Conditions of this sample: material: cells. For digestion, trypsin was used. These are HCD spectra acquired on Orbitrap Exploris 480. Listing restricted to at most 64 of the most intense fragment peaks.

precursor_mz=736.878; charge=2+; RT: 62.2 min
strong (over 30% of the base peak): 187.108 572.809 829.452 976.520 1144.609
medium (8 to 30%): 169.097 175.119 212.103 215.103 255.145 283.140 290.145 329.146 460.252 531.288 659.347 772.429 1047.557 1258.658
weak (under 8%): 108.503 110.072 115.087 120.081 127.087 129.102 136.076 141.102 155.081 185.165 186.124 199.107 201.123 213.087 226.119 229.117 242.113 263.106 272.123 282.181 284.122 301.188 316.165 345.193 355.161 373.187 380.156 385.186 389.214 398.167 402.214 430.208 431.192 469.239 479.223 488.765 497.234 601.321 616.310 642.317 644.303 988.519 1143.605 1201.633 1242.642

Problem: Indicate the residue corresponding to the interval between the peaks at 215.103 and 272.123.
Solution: The interval measures 57.020 and matches glycine (G), residue mass 57.021.

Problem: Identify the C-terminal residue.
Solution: Arginine, i.e. R.

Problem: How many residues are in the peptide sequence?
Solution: The peptide has 15 residues.

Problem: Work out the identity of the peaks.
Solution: y1+ (175.119) | y2+ (290.145) | y3+ (389.214) | y4+ (460.252) | y5+ (531.288) | y6+ (659.347) | y7+ (772.429) | y8+ (829.452) | y9+ (976.520) | y9++ (488.765) | y10+ (1047.557) | y11+ (1144.609) | y11++ (572.809) | y12+ (1201.633) | y12++ (601.321) | y13+ (1258.658) | b2+ (215.103) | b3+ (272.123) | b4+ (329.146) | b6+ (497.234) | b7+ (644.303) | y6-NH3+ (642.317) | b6-H2O+ (479.223) | a2+ (187.108) | a6+ (469.239) | a7+ (616.310) | internal GP-CO (127.087) | internal PA-CO (141.102) | internal GP (155.081) | internal PA (169.097) | internal GGP (212.103) | internal GPA (226.119) | internal GGPA (283.140) | internal PAF (316.165) | internal GPAF (373.187) | immonium F (120.081)

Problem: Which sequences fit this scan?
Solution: DVGGPAFGLQAAVDR
Confidence in the match: confident, 99%

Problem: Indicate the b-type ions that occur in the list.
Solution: b2, b3, b4, b6 and b7.

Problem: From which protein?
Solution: Amidohydrolase (Pden_3588, A1B812), residues 172 to 186.

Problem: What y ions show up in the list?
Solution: y1, y2, y3, y4, y5, y6, y7, y8, y9, y10, y11, y12 and y13.

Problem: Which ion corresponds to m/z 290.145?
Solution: Ion: y2+. m/z: 290.145. Corresponds to the last 2 residues (DR), charge 1+.